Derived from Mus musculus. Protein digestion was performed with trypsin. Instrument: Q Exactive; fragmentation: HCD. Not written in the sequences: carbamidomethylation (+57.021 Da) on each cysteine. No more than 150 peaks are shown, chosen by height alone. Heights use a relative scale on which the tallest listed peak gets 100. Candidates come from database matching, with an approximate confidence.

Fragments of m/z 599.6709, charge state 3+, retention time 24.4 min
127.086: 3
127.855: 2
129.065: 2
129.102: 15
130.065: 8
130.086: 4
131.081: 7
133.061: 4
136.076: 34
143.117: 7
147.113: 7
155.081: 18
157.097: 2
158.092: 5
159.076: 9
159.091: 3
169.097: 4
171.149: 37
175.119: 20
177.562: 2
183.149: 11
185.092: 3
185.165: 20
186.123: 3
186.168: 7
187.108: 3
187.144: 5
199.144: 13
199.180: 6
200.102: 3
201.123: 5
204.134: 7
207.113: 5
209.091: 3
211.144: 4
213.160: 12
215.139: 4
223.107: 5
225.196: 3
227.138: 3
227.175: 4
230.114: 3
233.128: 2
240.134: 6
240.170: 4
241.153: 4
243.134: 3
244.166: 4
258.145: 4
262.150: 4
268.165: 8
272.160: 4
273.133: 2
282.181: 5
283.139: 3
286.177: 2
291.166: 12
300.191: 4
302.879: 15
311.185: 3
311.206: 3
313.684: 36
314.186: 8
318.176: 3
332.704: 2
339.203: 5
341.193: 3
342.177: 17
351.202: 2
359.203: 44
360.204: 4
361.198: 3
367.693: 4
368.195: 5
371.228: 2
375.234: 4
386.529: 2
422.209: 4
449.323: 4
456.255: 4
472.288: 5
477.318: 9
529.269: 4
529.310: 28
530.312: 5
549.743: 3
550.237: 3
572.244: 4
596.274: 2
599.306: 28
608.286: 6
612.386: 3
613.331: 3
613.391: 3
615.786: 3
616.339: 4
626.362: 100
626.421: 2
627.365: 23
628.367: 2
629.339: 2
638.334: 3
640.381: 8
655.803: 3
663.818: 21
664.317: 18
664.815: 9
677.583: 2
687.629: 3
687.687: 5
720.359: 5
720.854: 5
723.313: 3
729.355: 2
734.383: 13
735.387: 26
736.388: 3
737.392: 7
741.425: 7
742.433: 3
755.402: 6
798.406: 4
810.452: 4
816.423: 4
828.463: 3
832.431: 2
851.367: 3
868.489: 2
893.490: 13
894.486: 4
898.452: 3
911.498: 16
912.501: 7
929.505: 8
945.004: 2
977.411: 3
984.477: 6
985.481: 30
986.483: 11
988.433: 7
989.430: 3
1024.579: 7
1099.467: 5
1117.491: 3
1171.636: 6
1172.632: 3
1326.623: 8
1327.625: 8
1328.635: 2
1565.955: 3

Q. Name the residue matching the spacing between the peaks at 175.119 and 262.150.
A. A residue mass of 87.032, that of serine (S), matches the observed gap of 87.031.

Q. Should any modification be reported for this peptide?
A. Modified: yes (deamidation on Q10).

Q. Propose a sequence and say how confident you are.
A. LLIHYTSTLQ[+0.9840]PGIPSR - almost certain

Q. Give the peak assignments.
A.
127.086 → int. PG-CO
136.076 → immonium Y
155.081 → int. PG
157.097 → int. PS-CO
158.092 → y1-NH3
175.119 → y1
183.149 → int. IP-CO
185.092 → int. PS
187.144 → int. TL-CO
199.180 → a2
211.144 → int. IP
215.139 → int. TL
227.175 → b2
243.134 → int. LQ[+0.9840]
262.150 → y2
268.165 → int. PGI
313.684 → y6++
314.186 → y6++ 13C
341.193 → y3-H2O
342.177 → y3-NH3
359.203 → y3
360.204 → y3 13C
449.323 → a4
456.255 → b8-H2O++
472.288 → y4
477.318 → b4
529.310 → y5
530.312 → y5 13C
612.386 → a5
613.391 → a5 13C
626.362 → y6
627.365 → y6 13C
628.367 → y6 13C2
640.381 → b5
737.392 → y7-H2O
741.425 → b6
742.433 → b6 13C
755.402 → y7
810.452 → b7-H2O
828.463 → b7
868.489 → y8
911.498 → b8-H2O
912.501 → b8-H2O 13C
929.505 → b8
1024.579 → b9-H2O
1171.636 → b10
1172.632 → b10 13C

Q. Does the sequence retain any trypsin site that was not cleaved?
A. None present.

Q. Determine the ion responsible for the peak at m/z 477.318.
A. m/z: 477.318 | Ion: b4 | Description: the first 4 residues (LLIH), charge 1+

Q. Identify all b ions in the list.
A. b2, b4, b5, b6, b7, b8 and b10.

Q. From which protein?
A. Immunoglobulin kappa chain variable 19-93 (Igkv19-93, A0A0G2JFZ3), residues 66 to 81.